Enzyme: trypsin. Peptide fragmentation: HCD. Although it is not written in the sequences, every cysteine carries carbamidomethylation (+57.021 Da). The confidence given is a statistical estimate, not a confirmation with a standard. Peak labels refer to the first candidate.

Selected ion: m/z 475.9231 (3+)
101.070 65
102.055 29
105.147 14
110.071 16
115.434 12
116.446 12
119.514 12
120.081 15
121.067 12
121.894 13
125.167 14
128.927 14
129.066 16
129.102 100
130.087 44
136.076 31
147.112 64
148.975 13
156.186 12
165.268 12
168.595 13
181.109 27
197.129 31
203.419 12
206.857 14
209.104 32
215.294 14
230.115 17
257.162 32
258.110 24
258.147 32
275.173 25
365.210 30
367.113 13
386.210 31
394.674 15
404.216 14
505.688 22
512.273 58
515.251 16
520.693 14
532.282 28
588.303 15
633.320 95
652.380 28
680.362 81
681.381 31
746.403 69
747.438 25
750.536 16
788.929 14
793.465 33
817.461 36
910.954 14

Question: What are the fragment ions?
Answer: 129.102 -> y_1-H2O, 633.320 -> y_5, 680.362 -> b_6, 746.403 -> y_6, 101.070 -> immonium Q, 147.112 -> y_1, 512.273 -> b_4, 130.087 -> y_1-NH3, 258.147 -> y_2-NH3, 257.162 -> y_2-H2O, 209.104 -> b_2, 386.210 -> y_3-H2O, 365.210 -> b_3, 102.055 -> immonium E, 532.282 -> y_4, 181.109 -> a_2, 275.173 -> y_2, 258.110 -> int. QE, 230.115 -> int. TQ, 110.071 -> immonium H, 515.251 -> y_4-NH3, 120.081 -> immonium F, 404.216 -> y_3

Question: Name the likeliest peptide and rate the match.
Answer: AHRFPALTQEQK
Reliability: 99%

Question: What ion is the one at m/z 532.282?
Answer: At m/z 532.282 the ion is y_4, which denotes the last 4 residues (QEQK), charge 1+.

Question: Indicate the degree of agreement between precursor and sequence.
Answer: The calculated m/z equals 475.9248; accordingly, the error equals -3.5 ppm.

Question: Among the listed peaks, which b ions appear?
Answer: b2, b3, b4 and b6.